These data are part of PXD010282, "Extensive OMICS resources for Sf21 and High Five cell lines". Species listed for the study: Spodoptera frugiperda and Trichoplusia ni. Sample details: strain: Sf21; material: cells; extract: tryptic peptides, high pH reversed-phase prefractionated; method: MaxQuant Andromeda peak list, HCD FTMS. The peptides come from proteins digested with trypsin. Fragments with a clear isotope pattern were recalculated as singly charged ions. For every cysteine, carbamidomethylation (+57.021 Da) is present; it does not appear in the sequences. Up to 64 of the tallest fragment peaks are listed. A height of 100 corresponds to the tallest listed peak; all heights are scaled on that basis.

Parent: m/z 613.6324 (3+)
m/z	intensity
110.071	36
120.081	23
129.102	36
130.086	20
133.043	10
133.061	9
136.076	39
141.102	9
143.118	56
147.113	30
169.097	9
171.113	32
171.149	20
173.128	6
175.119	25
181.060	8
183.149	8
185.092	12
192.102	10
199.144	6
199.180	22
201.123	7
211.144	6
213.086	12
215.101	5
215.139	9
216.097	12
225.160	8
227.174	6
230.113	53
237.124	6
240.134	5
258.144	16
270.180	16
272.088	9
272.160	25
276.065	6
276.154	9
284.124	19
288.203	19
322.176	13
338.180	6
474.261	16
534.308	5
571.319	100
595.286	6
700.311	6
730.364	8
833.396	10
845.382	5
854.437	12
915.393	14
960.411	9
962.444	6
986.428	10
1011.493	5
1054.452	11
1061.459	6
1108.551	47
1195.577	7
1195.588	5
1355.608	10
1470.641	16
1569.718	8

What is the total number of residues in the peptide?
Peptide length = 16 residues.

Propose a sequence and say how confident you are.
GLVVDCSPSYKEEVEK [confident]

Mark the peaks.
129.102 -> y1-H2O | 130.086 -> y1-NH3 | 133.043 -> immonium C(cam) | 136.076 -> immonium Y | 143.118 -> a2 | 147.113 -> y1 | 171.113 -> b2 | 258.144 -> y2-H2O | 270.180 -> b3 | 276.154 -> y2 | 595.286 -> b11-NH3^2 | 1011.493 -> y8 | 1108.551 -> y9 | 1195.588 -> y10 | 1355.608 -> y11 | 1470.641 -> y12 | 1569.718 -> y13